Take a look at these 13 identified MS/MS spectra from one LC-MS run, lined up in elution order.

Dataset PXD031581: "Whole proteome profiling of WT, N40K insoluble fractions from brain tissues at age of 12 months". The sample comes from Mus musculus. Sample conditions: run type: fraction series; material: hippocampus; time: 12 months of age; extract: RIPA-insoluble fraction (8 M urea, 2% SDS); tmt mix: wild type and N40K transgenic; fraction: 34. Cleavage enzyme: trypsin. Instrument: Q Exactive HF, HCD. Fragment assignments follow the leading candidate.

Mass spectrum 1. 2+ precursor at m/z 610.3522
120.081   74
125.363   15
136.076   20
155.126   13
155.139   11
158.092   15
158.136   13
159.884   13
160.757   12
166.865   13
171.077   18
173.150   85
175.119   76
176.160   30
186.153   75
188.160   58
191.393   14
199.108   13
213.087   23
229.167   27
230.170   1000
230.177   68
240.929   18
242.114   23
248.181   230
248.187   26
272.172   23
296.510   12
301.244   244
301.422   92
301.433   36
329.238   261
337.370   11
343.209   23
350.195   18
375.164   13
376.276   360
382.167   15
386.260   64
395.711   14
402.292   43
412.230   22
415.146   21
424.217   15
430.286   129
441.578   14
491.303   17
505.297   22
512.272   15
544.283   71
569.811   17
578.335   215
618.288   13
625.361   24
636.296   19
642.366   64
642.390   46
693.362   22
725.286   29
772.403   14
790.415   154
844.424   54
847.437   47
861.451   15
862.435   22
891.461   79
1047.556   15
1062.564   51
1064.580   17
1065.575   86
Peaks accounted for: 230.170 -> tag ion | 301.244 -> a(1)+ | 329.238 -> b(1)+ | 376.276 -> y(1)+ | 395.711 -> y(5)++ | 402.292 -> a(2)+ | 415.146 -> internal PDSD | 430.286 -> b(2)+ | 491.303 -> y(2)+ | 578.335 -> y(3)+ | 642.366 -> b(4)+ | 693.362 -> y(4)+ | 772.403 -> y(5)-H2O+ | 790.415 -> y(5)+ | 844.424 -> b(6)+ | 891.461 -> y(6)+
Candidate: (+229.16)-VTPDSDK(+229.16)
Probability correct: 99%

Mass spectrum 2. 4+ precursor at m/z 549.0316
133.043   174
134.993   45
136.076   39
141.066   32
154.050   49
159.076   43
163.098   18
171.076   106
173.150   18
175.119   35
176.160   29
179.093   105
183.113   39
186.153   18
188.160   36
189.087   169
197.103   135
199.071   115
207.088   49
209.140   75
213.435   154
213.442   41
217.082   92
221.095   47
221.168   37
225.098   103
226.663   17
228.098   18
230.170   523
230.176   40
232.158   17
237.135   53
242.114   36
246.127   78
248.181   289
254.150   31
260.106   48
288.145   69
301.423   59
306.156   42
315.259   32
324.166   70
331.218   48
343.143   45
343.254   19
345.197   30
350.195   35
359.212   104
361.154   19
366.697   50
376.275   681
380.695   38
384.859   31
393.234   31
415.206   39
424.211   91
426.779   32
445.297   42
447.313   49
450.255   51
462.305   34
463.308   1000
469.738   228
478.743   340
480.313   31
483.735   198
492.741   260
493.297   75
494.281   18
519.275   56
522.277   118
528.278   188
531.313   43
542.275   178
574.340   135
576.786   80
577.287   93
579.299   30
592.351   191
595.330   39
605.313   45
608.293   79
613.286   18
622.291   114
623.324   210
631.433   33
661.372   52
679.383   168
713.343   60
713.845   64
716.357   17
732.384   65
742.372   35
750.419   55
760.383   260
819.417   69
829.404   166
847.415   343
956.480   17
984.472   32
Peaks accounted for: 133.043 -> C(cam) immonium | 136.076 -> Y immonium | 141.066 -> internal SA-H2O | 159.076 -> internal SA | 189.087 -> internal SE-CO | 197.103 -> internal HS-CO | 199.071 -> internal SE-H2O | 207.088 -> internal HS-H2O | 209.140 -> internal HV-CO | 217.082 -> internal SE | 225.098 -> internal HS | 230.170 -> tag ion | 232.158 -> y(2)++ | 237.135 -> internal HV | 260.106 -> internal VC(+57.02) | 306.156 -> internal SHV-H2O | 324.166 -> internal SHV | 331.218 -> a(1)+ | 343.143 -> internal C(+57.02)IS-H2O | 359.212 -> b(1)+ | 361.154 -> internal C(+57.02)IS | 376.275 -> y(1)+ | 380.695 -> b(4)++ | 415.206 -> b(5)-H2O++ | 424.211 -> b(5)++ | 445.297 -> y(2)-H2O+ | 463.308 -> y(2)+ | 483.735 -> b(6)-H2O++ | 492.741 -> b(6)++ | 494.281 -> a(2)+ | 522.277 -> b(2)+ | 542.275 -> b(7)++ | 574.340 -> y(3)-H2O+ | 592.351 -> y(3)+ | 595.330 -> a(3)+ | 613.286 -> b(8)-H2O++ | 622.291 -> b(8)++ | 623.324 -> b(3)+ | 661.372 -> y(4)-H2O+ | 679.383 -> y(4)+ | 713.343 -> b(10)-H2O++ | 713.845 -> b(10)-H2O++ M+1 | 732.384 -> a(4)+ | 742.372 -> b(4)-H2O+ | 750.419 -> y(5)+ | 760.383 -> b(4)+ | 819.417 -> a(5)+ | 829.404 -> b(5)-H2O+ | 847.415 -> b(5)+ | 956.480 -> a(6)+ | 984.472 -> b(6)+
Candidate: (+229.16)-EYTHSHVC(+57.02)ISASESK(+229.16)
Probability correct: 99%

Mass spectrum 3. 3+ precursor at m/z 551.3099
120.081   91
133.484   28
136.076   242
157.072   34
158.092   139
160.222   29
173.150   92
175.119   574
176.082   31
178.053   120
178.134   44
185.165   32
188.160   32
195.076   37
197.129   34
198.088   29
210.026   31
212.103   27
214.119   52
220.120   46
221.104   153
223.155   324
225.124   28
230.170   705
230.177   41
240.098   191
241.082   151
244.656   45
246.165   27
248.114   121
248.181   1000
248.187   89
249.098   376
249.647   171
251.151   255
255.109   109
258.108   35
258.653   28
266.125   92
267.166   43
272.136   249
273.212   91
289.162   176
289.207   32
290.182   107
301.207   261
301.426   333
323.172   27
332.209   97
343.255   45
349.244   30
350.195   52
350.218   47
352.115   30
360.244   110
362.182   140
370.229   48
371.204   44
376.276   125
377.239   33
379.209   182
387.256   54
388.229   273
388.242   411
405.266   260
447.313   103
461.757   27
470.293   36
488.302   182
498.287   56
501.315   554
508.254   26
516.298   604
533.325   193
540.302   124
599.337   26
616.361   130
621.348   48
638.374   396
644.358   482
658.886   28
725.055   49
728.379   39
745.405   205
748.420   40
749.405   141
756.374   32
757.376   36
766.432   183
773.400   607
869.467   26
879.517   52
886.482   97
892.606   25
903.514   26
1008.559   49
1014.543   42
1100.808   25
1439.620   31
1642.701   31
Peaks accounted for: 158.092 -> y(1)-NH3+ | 175.119 -> y(1)+ | 214.119 -> internal VN | 223.155 -> internal HI-CO | 230.170 -> tag ion | 240.098 -> internal QE-H2O | 251.151 -> internal HI | 258.108 -> internal QE | 266.125 -> internal QH | 272.136 -> y(2)-NH3+ | 273.212 -> a(1)+ | 289.162 -> y(2)+ | 301.207 -> b(1)+ | 350.218 -> internal HIV | 360.244 -> a(2)+ | 370.229 -> b(2)-H2O+ | 371.204 -> y(3)-NH3+ | 379.209 -> internal IQH | 388.229 -> y(3)+ | 388.242 -> b(2)+ | 488.302 -> a(3)+ | 498.287 -> b(3)-H2O+ | 501.315 -> y(4)+ | 508.254 -> internal EIQH | 516.298 -> b(3)+ | 616.361 -> a(4)+ | 621.348 -> y(5)-NH3+ | 638.374 -> y(5)+ | 644.358 -> b(4)+ | 745.405 -> a(5)+ | 749.405 -> y(6)-NH3+ | 756.374 -> b(5)-NH3+ | 766.432 -> y(6)+ | 773.400 -> b(5)+ | 879.517 -> y(7)+ | 886.482 -> b(6)+ | 1008.559 -> y(8)+ | 1014.543 -> b(7)+
Candidate: (+229.16)-ASQQEIQHIVNR
Probability correct: 99%

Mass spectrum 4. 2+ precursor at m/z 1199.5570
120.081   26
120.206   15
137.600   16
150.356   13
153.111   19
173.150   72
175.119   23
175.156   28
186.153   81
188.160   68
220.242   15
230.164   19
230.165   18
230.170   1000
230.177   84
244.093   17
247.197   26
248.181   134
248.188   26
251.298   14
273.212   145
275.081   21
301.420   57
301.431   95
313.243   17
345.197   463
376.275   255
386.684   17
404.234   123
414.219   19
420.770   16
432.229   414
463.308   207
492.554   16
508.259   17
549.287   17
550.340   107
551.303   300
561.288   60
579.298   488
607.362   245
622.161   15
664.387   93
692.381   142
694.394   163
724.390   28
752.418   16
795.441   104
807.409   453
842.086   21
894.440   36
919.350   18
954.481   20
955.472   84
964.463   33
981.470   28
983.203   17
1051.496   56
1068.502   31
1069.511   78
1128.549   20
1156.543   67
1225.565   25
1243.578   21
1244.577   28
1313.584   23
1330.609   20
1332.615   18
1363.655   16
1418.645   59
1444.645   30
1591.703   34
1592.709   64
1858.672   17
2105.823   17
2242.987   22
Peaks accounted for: 120.081 -> F immonium | 230.170 -> tag ion | 275.081 -> internal NC(+57.02) | 345.197 -> b(1)+ | 376.275 -> y(1)+ | 404.234 -> a(2)+ | 414.219 -> b(2)-H2O+ | 432.229 -> b(2)+ | 463.308 -> y(2)+ | 550.340 -> y(3)+ | 551.303 -> a(3)+ | 561.288 -> b(3)-H2O+ | 579.298 -> b(3)+ | 607.362 -> y(4)+ | 664.387 -> a(4)+ | 692.381 -> b(4)+ | 694.394 -> y(5)+ | 795.441 -> y(6)+ | 807.409 -> b(5)+ | 894.440 -> b(6)+ | 955.472 -> y(7)+ | 981.470 -> b(7)+ | 1051.496 -> y(8)-H2O+ | 1068.502 -> b(8)+ | 1069.511 -> y(8)+ | 1156.543 -> y(9)+ | 1225.565 -> y(10)-H2O+ | 1243.578 -> y(10)+ | 1244.577 -> y(10)+ M+1 | 1313.584 -> y(11)-NH3+ | 1330.609 -> y(11)+ | 1591.703 -> y(14)+ | 1592.709 -> y(14)+ M+1
Candidate: (+229.16)-DSFIDSSSSSSNC(+57.02)TSGSSK(+229.16)
Probability correct: 99%

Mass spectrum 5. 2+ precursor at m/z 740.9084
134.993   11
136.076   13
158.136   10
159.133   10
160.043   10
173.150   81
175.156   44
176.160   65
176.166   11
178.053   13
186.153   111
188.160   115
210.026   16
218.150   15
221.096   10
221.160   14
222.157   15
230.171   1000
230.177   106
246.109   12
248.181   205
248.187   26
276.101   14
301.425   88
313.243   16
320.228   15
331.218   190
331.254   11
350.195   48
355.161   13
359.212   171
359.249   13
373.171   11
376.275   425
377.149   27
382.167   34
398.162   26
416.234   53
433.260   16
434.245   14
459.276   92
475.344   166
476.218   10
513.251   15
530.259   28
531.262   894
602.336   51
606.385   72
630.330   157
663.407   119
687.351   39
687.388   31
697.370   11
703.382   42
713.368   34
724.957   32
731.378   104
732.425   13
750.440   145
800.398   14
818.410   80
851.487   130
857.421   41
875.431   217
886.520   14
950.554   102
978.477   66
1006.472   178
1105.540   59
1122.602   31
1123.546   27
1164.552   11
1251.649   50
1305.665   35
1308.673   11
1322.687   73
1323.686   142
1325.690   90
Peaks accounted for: 230.171 -> tag ion | 246.109 -> internal TSG | 276.101 -> internal SGM | 331.218 -> a(1)+ | 359.212 -> b(1)+ | 359.249 -> y(1)-NH3+ | 373.171 -> internal GDVT | 376.275 -> y(1)+ | 377.149 -> internal TSGM | 416.234 -> b(2)+ | 475.344 -> y(2)+ | 513.251 -> b(3)-H2O+ | 531.262 -> b(3)+ | 602.336 -> a(4)+ | 606.385 -> y(3)+ | 630.330 -> b(4)+ | 663.407 -> y(4)+ | 703.382 -> a(5)+ | 713.368 -> b(5)-H2O+ | 731.378 -> b(5)+ | 732.425 -> y(5)-H2O+ | 750.440 -> y(5)+ | 800.398 -> b(6)-H2O+ | 818.410 -> b(6)+ | 851.487 -> y(6)+ | 857.421 -> b(7)-H2O+ | 875.431 -> b(7)+ | 950.554 -> y(7)+ | 978.477 -> a(8)+ | 1006.472 -> b(8)+ | 1105.540 -> b(9)+ | 1122.602 -> y(9)+
Candidate: (+229.16)-EGDVTSGMVK(+229.16)
Probability correct: 99%

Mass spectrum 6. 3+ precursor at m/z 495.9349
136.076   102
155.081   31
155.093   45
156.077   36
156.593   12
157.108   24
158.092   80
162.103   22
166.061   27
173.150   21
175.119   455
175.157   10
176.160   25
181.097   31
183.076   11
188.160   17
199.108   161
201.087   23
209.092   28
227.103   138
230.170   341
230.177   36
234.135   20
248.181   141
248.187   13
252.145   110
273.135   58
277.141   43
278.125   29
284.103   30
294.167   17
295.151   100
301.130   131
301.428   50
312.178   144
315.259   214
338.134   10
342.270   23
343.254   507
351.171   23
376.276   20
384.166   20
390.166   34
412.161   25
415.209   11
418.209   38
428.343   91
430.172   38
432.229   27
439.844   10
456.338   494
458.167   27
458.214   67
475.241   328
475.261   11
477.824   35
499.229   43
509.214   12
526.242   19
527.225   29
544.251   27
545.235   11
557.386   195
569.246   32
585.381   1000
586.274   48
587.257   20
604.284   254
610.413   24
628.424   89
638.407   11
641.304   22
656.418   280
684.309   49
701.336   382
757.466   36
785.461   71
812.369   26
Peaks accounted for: 136.076 -> Y immonium | 156.593 -> y(2)++ | 157.108 -> y(1)-H2O+ | 158.092 -> y(1)-NH3+ | 175.119 -> y(1)+ | 183.076 -> internal EA-H2O | 199.108 -> internal EP-CO | 201.087 -> internal EA | 209.092 -> internal EP-H2O | 227.103 -> internal EP | 230.170 -> tag ion | 273.135 -> internal YH-CO | 294.167 -> y(2)-H2O+ | 295.151 -> y(2)-NH3+ | 301.130 -> internal YH | 312.178 -> y(2)+ | 315.259 -> a(1)+ | 343.254 -> b(1)+ | 351.171 -> y(5)++ | 390.166 -> internal PEY | 412.161 -> internal EYH-H2O | 428.343 -> a(2)+ | 430.172 -> internal EYH | 456.338 -> b(2)+ | 458.214 -> y(3)-NH3+ | 475.241 -> y(3)+ | 527.225 -> internal PEYH | 557.386 -> a(3)+ | 585.381 -> b(3)+ | 586.274 -> y(4)-H2O+ | 587.257 -> y(4)-NH3+ | 604.284 -> y(4)+ | 628.424 -> a(4)+ | 638.407 -> b(4)-H2O+ | 656.418 -> b(4)+ | 684.309 -> y(5)-NH3+ | 701.336 -> y(5)+ | 757.466 -> a(5)+ | 785.461 -> b(5)+ | 812.369 -> y(6)-H2O+
Candidate: (+229.16)-LLEAEPEYHR
Probability correct: 99%

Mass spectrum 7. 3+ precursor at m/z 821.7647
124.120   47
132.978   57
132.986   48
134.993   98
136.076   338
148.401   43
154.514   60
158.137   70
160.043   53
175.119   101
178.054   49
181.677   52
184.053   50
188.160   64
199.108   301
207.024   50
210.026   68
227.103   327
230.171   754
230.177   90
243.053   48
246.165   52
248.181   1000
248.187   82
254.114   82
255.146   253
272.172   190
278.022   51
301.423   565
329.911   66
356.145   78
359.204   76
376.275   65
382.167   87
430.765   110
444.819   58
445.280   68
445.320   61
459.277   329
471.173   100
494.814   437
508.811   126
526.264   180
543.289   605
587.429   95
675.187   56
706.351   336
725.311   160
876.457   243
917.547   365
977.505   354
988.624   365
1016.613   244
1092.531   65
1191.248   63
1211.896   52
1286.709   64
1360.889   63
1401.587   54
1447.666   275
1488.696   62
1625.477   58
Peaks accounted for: 136.076 -> Y immonium | 175.119 -> y(1)+ | 199.108 -> internal PE-CO | 227.103 -> internal PE | 230.171 -> tag ion | 255.146 -> y(2)-NH3+ | 272.172 -> y(2)+ | 356.145 -> internal PEE | 359.204 -> y(3)+ | 430.765 -> b(4)++ | 459.277 -> b(5)++ | 471.173 -> internal PEED | 508.811 -> b(6)++ | 526.264 -> y(5)-NH3+ | 543.289 -> y(5)+ | 587.429 -> b(1)+ | 706.351 -> y(6)+ | 876.457 -> y(8)+ | 917.547 -> b(5)+ | 977.505 -> y(9)+ | 988.624 -> a(6)+ | 1016.613 -> b(6)+ | 1092.531 -> y(10)+ | 1447.666 -> y(13)+
Candidate: (+229.16)-K(+229.16)GESGVPEEDTGLYPSSPR
Probability correct: 99%

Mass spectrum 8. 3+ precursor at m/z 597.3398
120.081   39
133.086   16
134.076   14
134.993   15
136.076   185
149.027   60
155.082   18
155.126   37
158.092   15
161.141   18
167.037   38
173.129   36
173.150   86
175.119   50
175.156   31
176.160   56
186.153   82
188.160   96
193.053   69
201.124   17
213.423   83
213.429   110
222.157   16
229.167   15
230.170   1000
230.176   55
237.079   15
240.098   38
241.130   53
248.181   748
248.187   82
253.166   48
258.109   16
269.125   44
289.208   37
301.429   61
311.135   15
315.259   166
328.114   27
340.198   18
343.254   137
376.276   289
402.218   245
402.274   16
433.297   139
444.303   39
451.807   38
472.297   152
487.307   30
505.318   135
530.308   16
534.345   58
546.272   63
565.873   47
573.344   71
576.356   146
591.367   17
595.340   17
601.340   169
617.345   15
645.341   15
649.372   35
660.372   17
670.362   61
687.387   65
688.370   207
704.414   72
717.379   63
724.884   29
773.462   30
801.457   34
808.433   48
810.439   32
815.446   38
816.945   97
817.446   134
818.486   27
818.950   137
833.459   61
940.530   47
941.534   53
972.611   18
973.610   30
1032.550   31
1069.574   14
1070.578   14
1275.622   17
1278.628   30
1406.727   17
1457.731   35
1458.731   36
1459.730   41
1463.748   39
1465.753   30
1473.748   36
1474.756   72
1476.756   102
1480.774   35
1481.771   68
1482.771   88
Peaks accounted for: 230.170 -> tag ion | 253.166 -> y(2)++ | 315.259 -> a(1)+ | 343.254 -> b(1)+ | 376.276 -> y(1)+ | 444.303 -> a(2)+ | 472.297 -> b(2)+ | 487.307 -> y(2)-H2O+ | 505.318 -> y(2)+ | 573.344 -> a(3)+ | 576.356 -> y(3)+ | 595.340 -> y(8)++ | 601.340 -> b(3)+ | 670.362 -> b(4)-H2O+ | 687.387 -> y(4)-NH3+ | 688.370 -> b(4)+ | 704.414 -> y(4)+ | 773.462 -> a(5)+ | 801.457 -> b(5)+ | 815.446 -> y(5)-H2O+ | 833.459 -> y(5)+ | 940.530 -> b(6)-NH3+ | 941.534 -> b(6)-NH3+ M+1 | 1069.574 -> b(7)-NH3+ | 1070.578 -> b(7)-NH3+ M+1
Candidate: (+229.16)-LEESLREQAEK(+229.16)
Probability correct: 99%

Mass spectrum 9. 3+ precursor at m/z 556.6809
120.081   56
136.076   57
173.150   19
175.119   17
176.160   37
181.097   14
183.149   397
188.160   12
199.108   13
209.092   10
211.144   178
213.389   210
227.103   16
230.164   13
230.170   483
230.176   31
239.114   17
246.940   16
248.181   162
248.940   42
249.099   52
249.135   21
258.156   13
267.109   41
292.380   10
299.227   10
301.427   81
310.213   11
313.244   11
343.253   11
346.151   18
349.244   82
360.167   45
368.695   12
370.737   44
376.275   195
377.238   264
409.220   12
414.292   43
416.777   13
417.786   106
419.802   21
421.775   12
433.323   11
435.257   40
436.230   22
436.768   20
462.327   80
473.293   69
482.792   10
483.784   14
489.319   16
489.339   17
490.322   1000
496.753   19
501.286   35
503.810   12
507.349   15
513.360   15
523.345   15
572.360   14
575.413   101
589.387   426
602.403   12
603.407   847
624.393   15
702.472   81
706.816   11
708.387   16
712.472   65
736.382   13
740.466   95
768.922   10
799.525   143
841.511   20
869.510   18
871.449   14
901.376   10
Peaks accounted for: 120.081 -> F immonium | 183.149 -> internal PI-CO | 199.108 -> internal EP-CO | 209.092 -> internal EP-H2O | 211.144 -> internal PI | 227.103 -> internal EP | 230.170 -> tag ion | 239.114 -> internal HE-CO | 249.099 -> internal HE-H2O | 267.109 -> internal HE | 310.213 -> internal PIV | 349.244 -> a(1)+ | 370.737 -> b(4)++ | 376.275 -> y(1)+ | 377.238 -> b(1)+ | 435.257 -> b(5)++ | 462.327 -> a(2)+ | 473.293 -> y(2)-NH3+ | 483.784 -> b(6)++ | 490.322 -> b(2)+ | 572.360 -> y(3)-NH3+ | 575.413 -> a(3)+ | 589.387 -> y(3)+ | 603.407 -> b(3)+ | 702.472 -> y(4)+ | 712.472 -> a(4)+ | 740.466 -> b(4)+ | 799.525 -> y(5)+ | 841.511 -> a(5)+ | 869.510 -> b(5)+
Candidate: (+229.16)-FLLHEPIVNK(+229.16)
Probability correct: 99%

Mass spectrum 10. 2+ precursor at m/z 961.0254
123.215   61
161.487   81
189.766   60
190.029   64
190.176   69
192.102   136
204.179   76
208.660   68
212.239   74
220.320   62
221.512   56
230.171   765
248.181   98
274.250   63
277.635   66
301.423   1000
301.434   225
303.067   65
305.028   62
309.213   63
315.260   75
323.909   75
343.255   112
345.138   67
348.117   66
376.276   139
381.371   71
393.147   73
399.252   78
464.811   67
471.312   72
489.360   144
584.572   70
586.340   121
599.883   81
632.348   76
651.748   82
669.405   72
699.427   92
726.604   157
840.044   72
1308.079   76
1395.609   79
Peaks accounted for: 230.171 -> tag ion | 315.260 -> a(1)+ | 343.255 -> b(1)+ | 376.276 -> y(1)+ | 471.312 -> b(2)+ | 489.360 -> y(2)+ | 586.340 -> b(3)+ | 699.427 -> b(4)+
Candidate: (+229.16)-IQDLETENMELK(+229.16)
Probability correct: 90%

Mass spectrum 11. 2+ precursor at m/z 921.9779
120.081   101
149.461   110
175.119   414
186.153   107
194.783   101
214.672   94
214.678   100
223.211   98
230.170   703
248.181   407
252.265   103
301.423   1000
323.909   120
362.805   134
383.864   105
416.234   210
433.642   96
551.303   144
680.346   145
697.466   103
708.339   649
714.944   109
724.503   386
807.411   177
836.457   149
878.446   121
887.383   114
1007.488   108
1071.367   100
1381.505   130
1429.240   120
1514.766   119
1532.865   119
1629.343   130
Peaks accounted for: 120.081 -> F immonium | 175.119 -> y(1)+ | 230.170 -> tag ion | 416.234 -> b(2)+ | 551.303 -> a(3)+ | 680.346 -> a(4)+ | 708.339 -> b(4)+ | 807.411 -> b(5)+ | 836.457 -> y(8)+ | 878.446 -> b(6)+ | 1007.488 -> b(7)+
Candidate: (+229.16)-GEYEVAEGIGSTVFR
Probability correct: 90%

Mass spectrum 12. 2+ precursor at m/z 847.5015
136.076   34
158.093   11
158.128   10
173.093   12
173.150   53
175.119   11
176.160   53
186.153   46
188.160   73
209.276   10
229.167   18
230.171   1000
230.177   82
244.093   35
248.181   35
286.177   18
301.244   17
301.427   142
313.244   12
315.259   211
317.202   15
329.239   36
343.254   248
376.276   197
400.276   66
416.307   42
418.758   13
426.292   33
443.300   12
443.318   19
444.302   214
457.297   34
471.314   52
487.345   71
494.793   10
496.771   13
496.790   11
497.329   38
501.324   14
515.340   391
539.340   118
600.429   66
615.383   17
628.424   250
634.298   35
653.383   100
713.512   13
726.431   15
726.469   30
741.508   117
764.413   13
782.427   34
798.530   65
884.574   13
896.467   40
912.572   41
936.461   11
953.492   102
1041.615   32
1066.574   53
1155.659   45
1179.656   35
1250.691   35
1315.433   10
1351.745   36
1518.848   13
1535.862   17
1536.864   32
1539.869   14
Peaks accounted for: 136.076 -> Y immonium | 173.093 -> internal TA | 230.171 -> tag ion | 244.093 -> internal NE | 286.177 -> internal TAL | 315.259 -> a(1)+ | 343.254 -> b(1)+ | 376.276 -> y(1)+ | 416.307 -> a(2)+ | 426.292 -> b(2)-H2O+ | 444.302 -> b(2)+ | 487.345 -> a(3)+ | 497.329 -> b(3)-H2O+ | 515.340 -> b(3)+ | 539.340 -> y(2)+ | 600.429 -> a(4)+ | 628.424 -> b(4)+ | 653.383 -> y(3)+ | 713.512 -> a(5)+ | 741.508 -> b(5)+ | 764.413 -> y(4)-H2O+ | 782.427 -> y(4)+ | 798.530 -> b(6)+ | 884.574 -> a(7)+ | 896.467 -> y(5)+ | 912.572 -> b(7)+ | 936.461 -> y(6)-NH3+ | 953.492 -> y(6)+ | 1041.615 -> b(8)+ | 1066.574 -> y(7)+ | 1155.659 -> b(9)+ | 1179.656 -> y(8)+ | 1250.691 -> y(9)+ | 1351.745 -> y(10)+
Candidate: (+229.16)-LTALLGNENYK(+229.16)
Probability correct: 99%

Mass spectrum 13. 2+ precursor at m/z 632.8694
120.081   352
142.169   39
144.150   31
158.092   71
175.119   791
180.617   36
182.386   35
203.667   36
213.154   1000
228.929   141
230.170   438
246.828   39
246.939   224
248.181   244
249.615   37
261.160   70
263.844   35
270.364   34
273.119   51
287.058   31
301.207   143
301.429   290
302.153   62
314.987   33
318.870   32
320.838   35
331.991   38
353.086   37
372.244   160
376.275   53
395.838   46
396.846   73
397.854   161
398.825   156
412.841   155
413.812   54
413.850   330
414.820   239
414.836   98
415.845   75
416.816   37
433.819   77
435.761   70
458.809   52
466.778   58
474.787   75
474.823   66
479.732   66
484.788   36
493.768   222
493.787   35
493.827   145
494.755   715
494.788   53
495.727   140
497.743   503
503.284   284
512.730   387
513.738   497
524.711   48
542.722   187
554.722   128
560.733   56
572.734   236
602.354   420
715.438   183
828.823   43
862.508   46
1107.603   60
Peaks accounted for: 120.081 -> F immonium | 158.092 -> y(1)-NH3+ | 175.119 -> y(1)+ | 230.170 -> tag ion | 273.119 -> y(2)-NH3+ | 301.207 -> b(1)+ | 302.153 -> internal AMV | 372.244 -> b(2)+ | 503.284 -> b(3)+ | 602.354 -> b(4)+ | 715.438 -> b(5)+ | 862.508 -> b(6)+
Candidate: (+229.16)-AAMVLFLDR
Probability correct: 99%